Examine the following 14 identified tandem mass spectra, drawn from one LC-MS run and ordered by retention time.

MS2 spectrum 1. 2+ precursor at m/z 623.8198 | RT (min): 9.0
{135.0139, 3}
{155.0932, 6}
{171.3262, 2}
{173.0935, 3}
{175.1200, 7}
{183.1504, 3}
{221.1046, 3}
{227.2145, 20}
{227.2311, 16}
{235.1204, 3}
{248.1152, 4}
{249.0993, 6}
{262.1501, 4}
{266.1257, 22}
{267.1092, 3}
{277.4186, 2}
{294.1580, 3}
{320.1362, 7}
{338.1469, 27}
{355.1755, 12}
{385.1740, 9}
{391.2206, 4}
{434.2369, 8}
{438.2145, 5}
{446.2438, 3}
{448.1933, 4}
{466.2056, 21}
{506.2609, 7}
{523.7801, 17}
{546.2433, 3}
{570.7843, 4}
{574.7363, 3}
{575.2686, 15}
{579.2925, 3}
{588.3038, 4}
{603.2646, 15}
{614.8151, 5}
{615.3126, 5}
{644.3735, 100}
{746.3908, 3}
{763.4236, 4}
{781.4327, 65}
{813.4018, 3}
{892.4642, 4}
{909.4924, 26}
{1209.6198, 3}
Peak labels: y6 (644.3735), y7 (781.4327), b3 (338.1469), y8 (909.4924), int. HQ (266.1257), b4 (466.2056), y9++ (523.7801), b5 (603.2646), a5 (575.2686), y4 (434.2369), b3-H2O (320.1362), y1 (175.1200), int. EH-H2O (249.0993), p-NH3++ (615.3126), p-H2O++ (614.8151), y8-NH3 (892.4642), y7++ (391.2206), y2 (262.1501), y10++ (588.3038), y7-H2O (763.4236), b4-H2O (448.1933), b7 (813.4018), y10-H2O++ (579.2925), int. HP (235.1204), a2 (173.0935), y8-H2O++ (446.2438), int. EH (267.1092)
Proposed peptide: AEHQHPIATSR (very high)
Modifications: none
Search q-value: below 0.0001

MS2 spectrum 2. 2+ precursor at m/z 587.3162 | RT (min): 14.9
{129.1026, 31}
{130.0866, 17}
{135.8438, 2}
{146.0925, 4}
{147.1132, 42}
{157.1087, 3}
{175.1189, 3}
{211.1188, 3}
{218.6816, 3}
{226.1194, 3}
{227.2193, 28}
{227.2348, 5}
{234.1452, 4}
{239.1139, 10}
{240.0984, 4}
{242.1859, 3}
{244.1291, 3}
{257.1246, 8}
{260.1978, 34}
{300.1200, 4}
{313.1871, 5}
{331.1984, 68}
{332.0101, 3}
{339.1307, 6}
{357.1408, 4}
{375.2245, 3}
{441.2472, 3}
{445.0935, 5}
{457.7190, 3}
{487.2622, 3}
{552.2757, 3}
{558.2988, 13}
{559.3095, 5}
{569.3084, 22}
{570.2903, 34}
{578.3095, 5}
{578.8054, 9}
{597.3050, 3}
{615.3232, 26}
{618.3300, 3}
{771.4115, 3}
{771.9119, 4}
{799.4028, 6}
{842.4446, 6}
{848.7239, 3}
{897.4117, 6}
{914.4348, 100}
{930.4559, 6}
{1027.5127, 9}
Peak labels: b10 (914.4348), y1 (147.1132), y2 (260.1978), y1-H2O (129.1026), b7 (615.3232), y1-NH3 (130.0866), b6 (558.2988), p-NH3++ (578.8054), b11 (1027.5127), b10-NH3 (897.4117), b9 (799.4028), y5 (559.3095), p-H2O++ (578.3095), int. GPSD (357.1408), int. PSD (300.1200), int. TAA (244.1291), b10++ (457.7190), y2-H2O (242.1859), int. AGP (226.1194), a9 (771.4115), b5 (487.2622), b7-H2O (597.3050), y3 (375.2245)
Proposed peptide: RTAASAGPSDIK (very high)
Modifications: none
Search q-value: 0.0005

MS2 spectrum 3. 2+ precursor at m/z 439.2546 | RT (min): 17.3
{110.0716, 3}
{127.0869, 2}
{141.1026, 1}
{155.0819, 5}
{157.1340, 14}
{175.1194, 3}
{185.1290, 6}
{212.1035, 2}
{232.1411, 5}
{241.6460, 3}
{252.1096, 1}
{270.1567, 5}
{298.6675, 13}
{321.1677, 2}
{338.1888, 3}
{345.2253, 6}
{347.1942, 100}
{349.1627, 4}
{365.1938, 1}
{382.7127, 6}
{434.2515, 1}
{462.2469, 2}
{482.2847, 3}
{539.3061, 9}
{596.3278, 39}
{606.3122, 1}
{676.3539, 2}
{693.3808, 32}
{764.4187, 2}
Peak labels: y7++ (347.1942), y6 (596.3278), y7 (693.3808), a2 (157.1340), y6++ (298.6675), y5 (539.3061), y3 (345.2253), y8++ (382.7127), b2 (185.1290), y5++ (270.1567), y2 (232.1411), int. PG (155.0819), int. PGGH (349.1627), y4 (482.2847), y4++ (241.6460), y1 (175.1194), imm. H (110.0716), int. PGGHI (462.2469), int. PGG (212.1035), int. PG-CO (127.0869), y8 (764.4187), y7-NH3 (676.3539), int. GGHI (365.1938), int. GGH (252.1096)
Proposed peptide: LAPGGHIGR (very high)
Modifications: none
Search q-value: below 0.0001

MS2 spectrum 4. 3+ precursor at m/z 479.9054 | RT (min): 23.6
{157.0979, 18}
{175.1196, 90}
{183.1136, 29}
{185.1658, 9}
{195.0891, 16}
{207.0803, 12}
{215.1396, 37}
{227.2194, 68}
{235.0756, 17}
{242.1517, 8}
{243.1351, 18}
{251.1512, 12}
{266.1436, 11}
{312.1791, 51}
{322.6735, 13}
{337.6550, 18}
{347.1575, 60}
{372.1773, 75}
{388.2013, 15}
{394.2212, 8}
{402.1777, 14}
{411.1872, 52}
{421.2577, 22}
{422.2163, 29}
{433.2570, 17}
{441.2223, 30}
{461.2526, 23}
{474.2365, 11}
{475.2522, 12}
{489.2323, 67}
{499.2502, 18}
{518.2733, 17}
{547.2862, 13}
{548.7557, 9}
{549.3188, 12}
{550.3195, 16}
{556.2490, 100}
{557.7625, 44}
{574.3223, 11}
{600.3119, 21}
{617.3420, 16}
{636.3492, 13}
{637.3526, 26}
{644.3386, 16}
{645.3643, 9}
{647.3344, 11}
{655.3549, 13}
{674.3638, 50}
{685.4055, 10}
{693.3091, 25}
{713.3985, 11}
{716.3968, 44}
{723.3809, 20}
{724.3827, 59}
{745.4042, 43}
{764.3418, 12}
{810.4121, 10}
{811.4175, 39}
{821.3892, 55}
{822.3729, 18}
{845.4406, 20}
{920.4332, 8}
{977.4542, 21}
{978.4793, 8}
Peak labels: y4 (556.2490), y1 (175.1196), y10+++ (372.1773), y9++ (489.2323), y5++ (347.1575), y7++ (411.1872), y2 (312.1791), b7 (674.3638), y10++ (557.7625), b8 (745.4042), y3 (441.2223), a2 (183.1136), y5 (693.3091), b4 (461.2526), y9 (977.4542), b6-NH3 (600.3119), b10++ (499.2502), int. GV (157.0979), b5 (518.2733), a4 (433.2570), b6 (617.3420), int. HG (195.0891), y7-H2O++ (402.1777), y6 (764.3418), int. IH (251.1512), y10-H2O++ (548.7557), y8 (920.4332)
Proposed peptide: (-17.03)-QVIHGVGAHDEHR (very high)
Modifications: cyclisation to pyroglutamate on the N-terminus
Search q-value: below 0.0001
Probable second peptide in the scan: M(+15.99)SSSQFVR [z=2] - b2 (235.0756), y3 (421.2577), y4 (549.3188), y5 (636.3492), y6 (723.3809), y7 (810.4121)

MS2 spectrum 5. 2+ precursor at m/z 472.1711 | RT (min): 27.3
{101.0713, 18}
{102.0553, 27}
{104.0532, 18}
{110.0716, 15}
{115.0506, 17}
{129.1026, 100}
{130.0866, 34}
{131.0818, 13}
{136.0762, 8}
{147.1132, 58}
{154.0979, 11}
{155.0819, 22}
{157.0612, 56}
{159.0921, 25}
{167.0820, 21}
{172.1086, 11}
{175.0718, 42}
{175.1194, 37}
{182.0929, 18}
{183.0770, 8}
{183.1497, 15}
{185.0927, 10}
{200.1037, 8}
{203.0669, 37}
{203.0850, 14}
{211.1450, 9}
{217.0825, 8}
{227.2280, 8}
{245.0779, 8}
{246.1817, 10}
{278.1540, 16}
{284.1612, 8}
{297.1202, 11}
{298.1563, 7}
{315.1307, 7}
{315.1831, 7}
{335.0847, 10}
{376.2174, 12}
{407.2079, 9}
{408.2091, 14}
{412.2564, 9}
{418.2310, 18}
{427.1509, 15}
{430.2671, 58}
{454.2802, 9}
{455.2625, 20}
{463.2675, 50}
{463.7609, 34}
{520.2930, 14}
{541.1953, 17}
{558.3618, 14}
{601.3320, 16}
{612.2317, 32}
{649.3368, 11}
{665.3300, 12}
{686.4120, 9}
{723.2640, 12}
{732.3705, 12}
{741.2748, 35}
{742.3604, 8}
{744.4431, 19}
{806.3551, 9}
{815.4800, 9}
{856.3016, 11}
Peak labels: y1-H2O (129.1026), y1 (147.1132), a2 (175.0718), b2 (203.0669), y6 (741.2748), y1-NH3 (130.0866), y5 (612.2317), imm. E (102.0553), imm. M (104.0532), y4 (541.1953), y2 (278.1540), y3 (427.1509), y6-H2O (723.2640), int. EAN-H2O (297.1202), y7 (856.3016), int. ANC[+45.9877] (335.0847), int. EAN (315.1307)
Proposed peptide: SDEANC[+45.9877]MK (high)

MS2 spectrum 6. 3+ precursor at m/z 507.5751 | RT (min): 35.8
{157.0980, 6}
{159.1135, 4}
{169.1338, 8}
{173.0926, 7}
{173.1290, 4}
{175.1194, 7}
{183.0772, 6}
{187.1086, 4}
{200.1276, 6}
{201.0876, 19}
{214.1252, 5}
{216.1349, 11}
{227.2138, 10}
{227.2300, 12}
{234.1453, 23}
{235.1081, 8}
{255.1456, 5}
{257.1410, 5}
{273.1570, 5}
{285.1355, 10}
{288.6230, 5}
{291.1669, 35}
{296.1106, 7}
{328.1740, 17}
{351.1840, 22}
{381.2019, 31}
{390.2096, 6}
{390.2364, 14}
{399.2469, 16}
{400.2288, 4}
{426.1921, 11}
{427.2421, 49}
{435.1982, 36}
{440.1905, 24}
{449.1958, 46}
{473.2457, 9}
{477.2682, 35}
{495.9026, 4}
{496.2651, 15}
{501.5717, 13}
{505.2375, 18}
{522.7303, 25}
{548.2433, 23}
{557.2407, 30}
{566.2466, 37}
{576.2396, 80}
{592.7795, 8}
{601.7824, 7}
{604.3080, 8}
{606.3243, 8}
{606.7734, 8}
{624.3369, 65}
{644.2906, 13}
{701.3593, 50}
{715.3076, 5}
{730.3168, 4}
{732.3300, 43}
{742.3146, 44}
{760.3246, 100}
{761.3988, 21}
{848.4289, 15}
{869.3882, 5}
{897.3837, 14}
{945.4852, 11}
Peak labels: b7 (760.3246), b5 (576.2396), y6 (624.3369), b4 (427.2421), b8++ (449.1958), b7-H2O (742.3146), a7 (732.3300), b10++ (566.2466), y5 (477.2682), y3 (291.1669), y7++ (381.2019), b10-H2O++ (557.2407), b9++ (522.7303), b8-H2O++ (440.1905), a5 (548.2433), y2 (234.1453), y7 (761.3988), b3 (328.1740), a4 (399.2469), y8 (848.4289), b8 (897.3837), y4 (390.2364), p-H2O+++ (501.5717), b12++ (644.2906), y2-H2O (216.1349), y9 (945.4852), int. HF (285.1355), y9++ (473.2457), int. FS (235.1081), b11-H2O++ (606.7734), y6-H2O (606.3243), int. GV (157.0980), int. HF-CO (257.1410), y3-H2O (273.1570), a8 (869.3882), b4++ (214.1252), b5++ (288.6230), y4-NH3++ (187.1086)
Proposed peptide: RNGVC[+45.9877]PSHFSVGSK (high)

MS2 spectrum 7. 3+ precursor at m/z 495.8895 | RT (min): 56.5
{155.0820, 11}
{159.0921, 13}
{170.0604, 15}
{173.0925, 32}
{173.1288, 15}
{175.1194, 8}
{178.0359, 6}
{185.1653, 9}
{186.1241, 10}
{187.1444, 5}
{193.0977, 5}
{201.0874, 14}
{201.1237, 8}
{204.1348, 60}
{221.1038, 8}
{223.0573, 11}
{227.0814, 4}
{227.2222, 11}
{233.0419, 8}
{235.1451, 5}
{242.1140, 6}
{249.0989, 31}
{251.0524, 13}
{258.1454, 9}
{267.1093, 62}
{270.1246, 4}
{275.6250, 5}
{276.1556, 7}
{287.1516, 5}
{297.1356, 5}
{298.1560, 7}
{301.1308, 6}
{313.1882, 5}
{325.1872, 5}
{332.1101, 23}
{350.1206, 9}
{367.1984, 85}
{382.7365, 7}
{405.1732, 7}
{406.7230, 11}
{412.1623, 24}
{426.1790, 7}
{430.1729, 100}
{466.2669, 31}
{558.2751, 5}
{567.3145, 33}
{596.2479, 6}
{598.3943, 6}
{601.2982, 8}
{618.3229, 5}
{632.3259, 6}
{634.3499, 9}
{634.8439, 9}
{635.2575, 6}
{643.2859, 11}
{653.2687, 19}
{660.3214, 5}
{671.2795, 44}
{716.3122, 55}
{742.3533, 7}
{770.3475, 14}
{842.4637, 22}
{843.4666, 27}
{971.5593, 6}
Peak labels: b3 (430.1729), y3 (367.1984), b2 (267.1093), y2 (204.1348), y6 (716.3122), b6 (671.2795), y5 (567.3145), y4 (466.2669), b2-H2O (249.0989), b3-H2O (412.1623), int. VC[+45.9877]T-H2O (332.1101), b6-H2O (653.2687), int. TV-CO (173.1288), b7 (770.3475), int. C[+45.9877]T (251.0524), a6 (643.2859), int. C[+45.9877]T-CO (223.0573), y2-H2O (186.1241), int. VC[+45.9877]T (350.1206), int. C[+45.9877]T-H2O (233.0419), int. TV (201.1237), a7 (742.3533), b5-H2O (596.2479), int. HY (301.1308), int. PSG (242.1140)
Proposed peptide: EHYPSGVC[+45.9877]TVYGK (high)

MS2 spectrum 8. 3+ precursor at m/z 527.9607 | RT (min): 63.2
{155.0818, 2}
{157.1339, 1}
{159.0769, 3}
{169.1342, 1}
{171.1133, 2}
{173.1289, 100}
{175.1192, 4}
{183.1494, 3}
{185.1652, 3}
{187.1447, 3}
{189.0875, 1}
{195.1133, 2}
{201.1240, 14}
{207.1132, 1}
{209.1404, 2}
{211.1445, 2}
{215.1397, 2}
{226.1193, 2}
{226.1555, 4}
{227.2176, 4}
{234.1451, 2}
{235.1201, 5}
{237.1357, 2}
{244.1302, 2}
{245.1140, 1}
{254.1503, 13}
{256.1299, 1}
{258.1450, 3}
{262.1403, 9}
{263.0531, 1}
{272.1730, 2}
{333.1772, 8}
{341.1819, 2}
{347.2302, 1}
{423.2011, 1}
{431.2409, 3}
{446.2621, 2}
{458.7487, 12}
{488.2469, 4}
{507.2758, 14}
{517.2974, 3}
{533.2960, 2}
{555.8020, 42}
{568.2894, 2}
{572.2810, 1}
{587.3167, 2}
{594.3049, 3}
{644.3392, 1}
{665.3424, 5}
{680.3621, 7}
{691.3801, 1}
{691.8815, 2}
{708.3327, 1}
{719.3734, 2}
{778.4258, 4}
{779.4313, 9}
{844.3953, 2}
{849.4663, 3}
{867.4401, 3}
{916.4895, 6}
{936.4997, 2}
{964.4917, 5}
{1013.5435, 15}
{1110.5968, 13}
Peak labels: a2 (173.1289), y10++ (555.8020), y9 (1013.5435), y9++ (507.2758), b2 (201.1240), y10 (1110.5968), y8++ (458.7487), y7 (779.4313), y2 (262.1403), y3 (333.1772), y6 (680.3621), y8 (916.4895), int. PPHVYA (665.3424), int. PH (235.1201), int. PPHV (431.2409), y5 (517.2974), b3 (258.1450), int. GT (159.0769), int. LP-CO (183.1494), int. PPHVY (594.3049), int. TL-CO (187.1447), b4-H2O (341.1819), y13++ isotope (691.8815), int. PHVYA (568.2894), b10++ (533.2960), y4 (446.2621), int. HV (237.1357), int. LG (171.1133), int. TL (215.1397), int. HV-CO (209.1404), int. LP (211.1445), y2-H2O (244.1302), int. PP (195.1133), y2-NH3 (245.1140), y13++ (691.3801)
Proposed peptide: SLGTLPPHVYAIADK (very high)
Modifications: none
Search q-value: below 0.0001

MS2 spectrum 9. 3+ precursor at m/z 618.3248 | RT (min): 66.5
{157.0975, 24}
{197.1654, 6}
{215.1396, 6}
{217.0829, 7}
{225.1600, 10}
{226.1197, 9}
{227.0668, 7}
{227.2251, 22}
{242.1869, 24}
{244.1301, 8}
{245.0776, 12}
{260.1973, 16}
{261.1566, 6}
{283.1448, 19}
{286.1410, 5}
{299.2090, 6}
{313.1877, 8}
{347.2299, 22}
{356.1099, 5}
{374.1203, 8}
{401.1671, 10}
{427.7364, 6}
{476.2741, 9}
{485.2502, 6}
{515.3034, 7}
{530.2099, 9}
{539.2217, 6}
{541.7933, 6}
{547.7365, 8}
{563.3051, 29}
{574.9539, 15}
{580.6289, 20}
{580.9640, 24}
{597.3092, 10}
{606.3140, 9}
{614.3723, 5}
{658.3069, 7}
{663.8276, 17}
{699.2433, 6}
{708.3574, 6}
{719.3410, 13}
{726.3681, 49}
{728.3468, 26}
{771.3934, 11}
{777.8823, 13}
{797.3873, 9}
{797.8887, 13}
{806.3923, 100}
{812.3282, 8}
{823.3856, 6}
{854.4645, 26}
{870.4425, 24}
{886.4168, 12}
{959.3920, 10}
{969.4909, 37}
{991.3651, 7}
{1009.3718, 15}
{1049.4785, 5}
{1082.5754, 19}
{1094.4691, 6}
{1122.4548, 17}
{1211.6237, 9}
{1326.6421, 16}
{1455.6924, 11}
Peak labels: y14++ (806.3923), y6 (726.3681), y8 (969.4909), y5 (563.3051), y7 (854.4645), y12++ (728.3468), y15+++ isotope (580.9640), int. GV (157.0975), b2 (242.1869), y15++ (870.4425), y3 (347.2299), y15+++ (580.6289), y9 (1082.5754), y11++ (663.8276), y11 (1326.6421), y2 (260.1973), y12-H2O++ (719.3410), y13++ (777.8823), b14++ isotope (797.8887), int. ED (245.0776), y12 (1455.6924), b7 (771.3934), y10-H2O++ (597.3092), b2-NH3 (225.1600), int. GVED (401.1671), b14++ (797.3873), y10 (1211.6237), y10++ (606.3140), y4 (476.2741), int. EDE (374.1203), int. DK (244.1301), int. ED-H2O (227.0668), int. SE (217.0829), y7++ (427.7364), b3 (299.2090), y8++ (485.2502), y6-H2O (708.3574), y9++ (541.7933), int. GVE (286.1410), int. EDE-H2O (356.1099)
Proposed peptide: LKGVEDELDKYSESLK (very high)
Modifications: none
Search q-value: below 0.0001

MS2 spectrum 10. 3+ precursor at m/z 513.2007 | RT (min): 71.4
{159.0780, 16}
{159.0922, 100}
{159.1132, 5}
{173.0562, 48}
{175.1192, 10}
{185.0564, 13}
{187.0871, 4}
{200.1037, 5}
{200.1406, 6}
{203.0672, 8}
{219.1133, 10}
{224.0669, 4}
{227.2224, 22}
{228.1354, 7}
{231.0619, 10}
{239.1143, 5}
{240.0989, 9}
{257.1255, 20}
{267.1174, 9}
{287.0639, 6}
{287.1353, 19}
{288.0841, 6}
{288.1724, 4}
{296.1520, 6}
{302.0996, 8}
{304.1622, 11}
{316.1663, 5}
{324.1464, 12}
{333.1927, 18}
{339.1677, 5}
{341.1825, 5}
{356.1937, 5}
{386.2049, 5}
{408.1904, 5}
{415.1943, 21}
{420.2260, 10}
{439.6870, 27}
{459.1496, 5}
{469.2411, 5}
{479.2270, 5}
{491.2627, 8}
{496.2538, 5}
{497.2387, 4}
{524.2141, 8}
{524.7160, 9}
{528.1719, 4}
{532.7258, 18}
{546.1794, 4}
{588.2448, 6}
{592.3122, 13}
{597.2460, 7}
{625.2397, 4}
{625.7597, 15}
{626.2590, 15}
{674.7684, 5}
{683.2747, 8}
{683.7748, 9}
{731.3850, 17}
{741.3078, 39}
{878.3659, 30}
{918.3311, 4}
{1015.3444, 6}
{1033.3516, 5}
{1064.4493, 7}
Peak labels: imm. W (159.0922), b2 (173.0562), y6 (741.3078), y7 (878.3659), y7++ (439.6870), y2 (333.1927), y8++ (532.7258), int. AS (159.0780), y10++ isotope (626.2590), y10++ (625.7597), y5 (592.3122), int. WH (324.1464), y3 (420.2260), int. DD (231.0619), y11++ isotope (683.7748), y8-NH3++ isotope (524.7160), y8-NH3++ (524.2141), int. DGE (302.0996), int. DD-CO (203.0672), y4 (491.2627), y11++ (683.2747), y8 (1064.4493), y9++ (597.2460), y9-H2O++ (588.2448), int. HC[+45.9877] (287.0639), b3 (288.0841), int. WH-CO (296.1520), int. HC[+45.9877]TA (459.1496), y2-NH3 (316.1663)
Proposed peptide: GDDGEWHC[+45.9877]TASWK (high)

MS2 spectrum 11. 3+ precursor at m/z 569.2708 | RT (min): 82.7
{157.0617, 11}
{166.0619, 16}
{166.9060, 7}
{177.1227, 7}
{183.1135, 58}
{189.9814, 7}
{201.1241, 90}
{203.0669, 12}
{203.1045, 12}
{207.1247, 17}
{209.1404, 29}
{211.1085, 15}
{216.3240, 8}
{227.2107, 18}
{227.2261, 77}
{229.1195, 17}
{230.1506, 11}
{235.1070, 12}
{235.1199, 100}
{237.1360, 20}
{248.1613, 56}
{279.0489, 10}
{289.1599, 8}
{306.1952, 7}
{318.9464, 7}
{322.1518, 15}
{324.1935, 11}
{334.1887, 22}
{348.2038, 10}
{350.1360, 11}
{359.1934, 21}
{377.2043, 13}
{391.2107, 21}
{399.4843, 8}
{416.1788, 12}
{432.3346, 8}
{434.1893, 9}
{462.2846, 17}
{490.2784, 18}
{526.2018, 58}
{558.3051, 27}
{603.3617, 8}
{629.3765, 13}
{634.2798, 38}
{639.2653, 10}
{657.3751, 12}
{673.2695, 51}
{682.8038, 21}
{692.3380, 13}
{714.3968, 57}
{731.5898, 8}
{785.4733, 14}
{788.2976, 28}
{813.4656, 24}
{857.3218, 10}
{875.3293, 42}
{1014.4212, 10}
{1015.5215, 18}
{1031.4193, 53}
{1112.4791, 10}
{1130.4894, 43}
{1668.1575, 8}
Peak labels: int. PH (235.1199), a2 (201.1241), y4 (526.2018), b7-H2O (714.3968), y2 (248.1613), y9 (1031.4193), y5 (673.2695), y10 (1130.4894), y7 (875.3293), y11++ (634.2798), int. HV-CO (209.1404), y6 (788.2976), b5-H2O (558.3051), b8-H2O (813.4656), int. PHV (334.1887), y3-H2O (359.1934), y12++ (682.8038), int. PHVG (391.2107), int. HV (237.1360), b10-H2O (1015.5215), int. PHVGV (490.2784), b2 (229.1195), int. PH-CO (207.1247), b2-H2O (211.1085), y3 (377.2043), int. SD (203.0669), b6-H2O (657.3751), int. SDF (350.1360), b3-H2O (324.1935), y2-H2O (230.1506), int. C[+45.9877]E (279.0489), y7-H2O (857.3218), y10-H2O (1112.4791), int. LPH (348.2038)
Proposed peptide: EVLPHVGVSDFC[+45.9877]ETK (high)

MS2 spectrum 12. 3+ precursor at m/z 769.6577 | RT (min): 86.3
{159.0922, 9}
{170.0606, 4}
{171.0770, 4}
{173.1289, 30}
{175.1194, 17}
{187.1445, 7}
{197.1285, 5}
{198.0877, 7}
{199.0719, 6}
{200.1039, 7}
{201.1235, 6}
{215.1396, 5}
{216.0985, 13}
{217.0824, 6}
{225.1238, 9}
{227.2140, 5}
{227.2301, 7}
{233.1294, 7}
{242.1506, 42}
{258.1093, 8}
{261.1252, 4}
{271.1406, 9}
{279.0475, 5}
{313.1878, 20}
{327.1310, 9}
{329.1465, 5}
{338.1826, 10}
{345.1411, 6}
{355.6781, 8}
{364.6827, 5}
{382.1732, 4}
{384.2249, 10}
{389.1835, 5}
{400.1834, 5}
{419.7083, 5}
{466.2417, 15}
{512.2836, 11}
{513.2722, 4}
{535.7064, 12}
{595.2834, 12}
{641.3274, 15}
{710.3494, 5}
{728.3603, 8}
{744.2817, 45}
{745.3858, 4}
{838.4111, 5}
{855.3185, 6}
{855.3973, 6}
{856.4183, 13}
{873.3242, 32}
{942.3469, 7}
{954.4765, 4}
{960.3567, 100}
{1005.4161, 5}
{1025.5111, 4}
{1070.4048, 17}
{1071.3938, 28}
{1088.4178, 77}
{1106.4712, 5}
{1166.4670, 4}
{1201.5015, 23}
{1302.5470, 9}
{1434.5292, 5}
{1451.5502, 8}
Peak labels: y7 (960.3567), y8 (1088.4178), y5 (744.2817), b2 (242.1506), y6 (873.3242), y8-NH3 (1071.3938), y9 (1201.5015), b3 (313.1878), y1 (175.1194), y8-H2O (1070.4048), b6 (641.3274), y3 (466.2417), b8 (856.4183), int. SQ (216.0985), y8-H2O++ (535.7064), y4 (595.2834), b5 (512.2836), y2 (338.1826), b4 (384.2249), int. QAA (271.1406), int. QES-H2O (327.1310), y10 (1302.5470), b2-NH3 (225.1238), int. QE (258.1093), y11 (1451.5502), b7 (728.3603), int. TL-CO (187.1445), int. QA (200.1039), int. SQ-H2O (198.0877), y7-H2O (942.3469), int. ES (217.0824), y6-H2O (855.3185), int. ES-H2O (199.0719), int. QES (345.1411), int. AAQE (400.1834), b10 (1106.4712), int. TL-H2O (197.1285), b9 (1005.4161), int. EC[+45.9877] (279.0475), b7-H2O (710.3494), int. TL (215.1396), int. AQE (329.1465), b8-H2O (838.4111), y11-NH3 (1434.5292)
Proposed peptide: LQAAQESQC[+45.9877]TLQSEC[+45.9877]EQYR (high)

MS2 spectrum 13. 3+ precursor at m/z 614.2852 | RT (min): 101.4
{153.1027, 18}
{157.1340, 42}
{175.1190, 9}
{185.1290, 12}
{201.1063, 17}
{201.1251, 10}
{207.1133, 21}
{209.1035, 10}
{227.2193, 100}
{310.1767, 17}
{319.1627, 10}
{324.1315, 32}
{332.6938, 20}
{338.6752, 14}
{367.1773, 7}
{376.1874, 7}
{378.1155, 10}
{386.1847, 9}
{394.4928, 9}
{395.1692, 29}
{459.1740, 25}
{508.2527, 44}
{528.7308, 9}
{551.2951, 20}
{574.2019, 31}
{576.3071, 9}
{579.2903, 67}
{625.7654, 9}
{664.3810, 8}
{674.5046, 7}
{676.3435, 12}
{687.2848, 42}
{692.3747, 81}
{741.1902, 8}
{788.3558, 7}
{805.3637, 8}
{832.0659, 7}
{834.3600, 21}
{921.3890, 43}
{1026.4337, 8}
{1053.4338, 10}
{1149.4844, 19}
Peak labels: b7 (692.3747), b6 (579.2903), b5 (508.2527), y7 (921.3890), y5 (687.2848), a2 (157.1340), int. ADH (324.1315), y4 (574.2019), int. ADHA (395.1692), y3 (459.1740), y6 (834.3600), a6 (551.2951), y9 (1149.4844), y2 (310.1767), b2 (185.1290), int. LDC[+45.9877] (378.1155), int. HA (209.1035), a7 (664.3810), int. FLD (376.1874)
Proposed peptide: AIADHALPMSFLDC[+45.9877]YK (high)

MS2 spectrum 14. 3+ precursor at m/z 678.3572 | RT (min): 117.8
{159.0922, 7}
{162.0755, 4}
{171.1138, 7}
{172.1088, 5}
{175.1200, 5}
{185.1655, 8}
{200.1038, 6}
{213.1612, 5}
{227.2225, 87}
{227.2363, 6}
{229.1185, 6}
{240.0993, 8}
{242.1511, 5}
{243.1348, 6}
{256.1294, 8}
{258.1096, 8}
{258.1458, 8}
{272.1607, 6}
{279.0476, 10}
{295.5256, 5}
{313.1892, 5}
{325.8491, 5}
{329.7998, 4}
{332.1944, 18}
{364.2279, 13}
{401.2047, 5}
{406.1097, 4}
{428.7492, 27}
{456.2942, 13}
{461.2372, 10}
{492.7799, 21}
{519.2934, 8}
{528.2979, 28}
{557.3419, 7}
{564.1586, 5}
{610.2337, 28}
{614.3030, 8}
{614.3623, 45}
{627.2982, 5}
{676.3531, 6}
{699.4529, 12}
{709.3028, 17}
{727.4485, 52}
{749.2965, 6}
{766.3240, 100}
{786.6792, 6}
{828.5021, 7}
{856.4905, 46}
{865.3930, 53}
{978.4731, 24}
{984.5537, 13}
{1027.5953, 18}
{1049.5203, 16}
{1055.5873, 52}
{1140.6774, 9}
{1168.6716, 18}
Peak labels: y7 (766.3240), y8 (865.3930), b10 (1055.5873), b7 (727.4485), b8 (856.4905), b6 (614.3623), b10++ (528.2979), y5 (610.2337), b8++ (428.7492), y9 (978.4731), b9++ (492.7799), y3 (332.1944), b11 (1168.6716), a10 (1027.5953), y6 (709.3028), y10 (1049.5203), b9 (984.5537), b4 (456.2942), b7++ (364.2279), a7 (699.4529), int. C[+45.9877]E (279.0476), y4 (461.2372), a11 (1140.6774), int. EQ-H2O (240.0993), y2-NH3 (258.1458), int. VI-CO (185.1655), int. EQ (258.1096), b10-H2O++ (519.2934), b5 (557.3419), int. GL (171.1138), int. ITG (272.1607), int. LE (243.1348), int. QA (200.1038), y7-NH3 (749.2965), int. TGLE (401.2047), b3++ (172.1088), int. QAL (313.1892), int. VI (213.1612)
Proposed peptide: RSVITGLEQALVGVC[+45.9877]EGQK (high)

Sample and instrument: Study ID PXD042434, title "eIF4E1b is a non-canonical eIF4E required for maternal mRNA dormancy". Source organism: Danio rerio. For digestion, trypsin was used. Fragmentation was done with HCD.